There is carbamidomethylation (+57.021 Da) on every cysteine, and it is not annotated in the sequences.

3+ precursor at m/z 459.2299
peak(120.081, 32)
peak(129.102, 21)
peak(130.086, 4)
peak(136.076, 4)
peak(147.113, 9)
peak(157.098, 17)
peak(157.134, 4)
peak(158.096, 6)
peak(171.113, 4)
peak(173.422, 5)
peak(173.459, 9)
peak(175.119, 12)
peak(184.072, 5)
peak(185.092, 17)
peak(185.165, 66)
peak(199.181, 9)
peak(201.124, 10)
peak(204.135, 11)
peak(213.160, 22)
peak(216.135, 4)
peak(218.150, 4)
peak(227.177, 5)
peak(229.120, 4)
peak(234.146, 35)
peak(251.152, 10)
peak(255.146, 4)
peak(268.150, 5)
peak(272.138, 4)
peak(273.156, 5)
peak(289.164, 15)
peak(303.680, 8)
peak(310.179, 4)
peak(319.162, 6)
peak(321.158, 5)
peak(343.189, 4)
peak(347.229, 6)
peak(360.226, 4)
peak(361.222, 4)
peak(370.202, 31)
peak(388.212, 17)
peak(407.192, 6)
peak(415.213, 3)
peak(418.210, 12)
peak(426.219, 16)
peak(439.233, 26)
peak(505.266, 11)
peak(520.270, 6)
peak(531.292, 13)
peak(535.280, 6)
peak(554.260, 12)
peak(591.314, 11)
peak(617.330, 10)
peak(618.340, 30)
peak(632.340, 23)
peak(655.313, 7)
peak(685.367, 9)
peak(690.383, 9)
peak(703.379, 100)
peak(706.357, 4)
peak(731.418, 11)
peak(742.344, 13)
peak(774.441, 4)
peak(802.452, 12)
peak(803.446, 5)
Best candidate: HLHFVSTN(deam)TYR (99%)
PTMs: deamidation on N8; Elemental formula: C62H90N18O18; Theoretical neutral mass: 1374.6680 Da; Share of listed intensity explained: 35%; Cleavages seen: 8 of 10; Source protein: DNA polymerase III, beta subunit (dnaN, D5RFT5); Residues: 169-179; Taxon: Fusobacterium nucleatum; Precursor neutral mass: 1374.668 Da; Order taken from the database: H1-L2, T9-Y10
Labelled peaks: 175.119 = y1+, 439.233 = y3+, 554.260 = y4+, 655.313 = y5+, 742.344 = y6+, 251.152 = b2+, 388.212 = b3+, 535.280 = b4+, 158.096 = y1-NH3+, 321.158 = y2-NH3+, 370.202 = b3-H2O+, 703.379 = b6-H2O+, 120.081 = immonium F, 136.076 = immonium Y

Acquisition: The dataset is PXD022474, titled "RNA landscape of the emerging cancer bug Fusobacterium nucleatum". Taxon: Fusobacterium nucleatum subsp. nucleatum ATCC 23726. Sample conditions: strain: ATCC 23726. Digestion protease: trypsin. The fragmentation method was HCD, and the measurements were made on Orbitrap Fusion.